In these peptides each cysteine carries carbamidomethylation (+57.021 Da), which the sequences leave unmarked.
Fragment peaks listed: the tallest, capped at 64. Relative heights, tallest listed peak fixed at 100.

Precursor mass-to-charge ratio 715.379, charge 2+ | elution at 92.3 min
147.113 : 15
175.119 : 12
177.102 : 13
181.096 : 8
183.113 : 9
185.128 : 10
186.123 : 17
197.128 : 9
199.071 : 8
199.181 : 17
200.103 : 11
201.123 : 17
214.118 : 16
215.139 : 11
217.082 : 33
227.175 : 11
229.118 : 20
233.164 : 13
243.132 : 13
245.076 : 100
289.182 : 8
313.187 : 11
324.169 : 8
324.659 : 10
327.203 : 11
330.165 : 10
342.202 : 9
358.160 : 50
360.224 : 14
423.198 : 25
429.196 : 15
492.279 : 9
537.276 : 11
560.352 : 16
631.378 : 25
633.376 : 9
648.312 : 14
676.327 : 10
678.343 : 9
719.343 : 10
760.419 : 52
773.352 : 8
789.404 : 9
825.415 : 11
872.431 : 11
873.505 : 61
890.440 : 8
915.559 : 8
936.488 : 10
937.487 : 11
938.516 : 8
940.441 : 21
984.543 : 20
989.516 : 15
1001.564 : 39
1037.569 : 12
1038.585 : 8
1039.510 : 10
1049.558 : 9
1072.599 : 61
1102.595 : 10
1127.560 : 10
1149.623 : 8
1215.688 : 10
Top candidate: DQ(+0.98)IAQLEASLAAAK - very high, 99%
Theoretical neutral mass: 1428.7460 Da
Matched intensity: 56%
Cleavages seen: 8 of 13
Protein match: Lamin-B1 (LMNB1, P20700)
Order not fixed by the main ion series: D1-Q2, A8-L10
Peak annotations:
mz,ion
147.113,y1 +K
360.224,y4 +AAA
631.378,y7 +ASL
760.419,y8 +E
873.505,y9 +L
1001.564,y10 +Q
1072.599,y11 +A
245.076,b2 +DQ(+0.98)
358.160,b3 +I
429.196,b4 +A
201.123,y2-17
984.543,y10-17
492.279,y10-18^2+
217.082,a2
330.165,a3
185.128,int IA
200.103,int AQ
214.118,int AAA
215.139,int Q(+0.98)I-28
243.132,int Q(+0.98)I
313.187,int IAQ
327.203,int LAAA

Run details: The sample material stems from Homo sapiens. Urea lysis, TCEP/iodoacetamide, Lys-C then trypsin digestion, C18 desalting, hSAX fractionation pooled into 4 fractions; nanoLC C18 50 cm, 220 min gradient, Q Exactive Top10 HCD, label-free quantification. The sample: strain: NB4; material: cells; medium: RPMI-1640; method: label-free nanoLC-MS/MS, Q Exactive, Top10 HCD. Proteins were digested with trypsin. For these spectra the fragmentation method was HCD.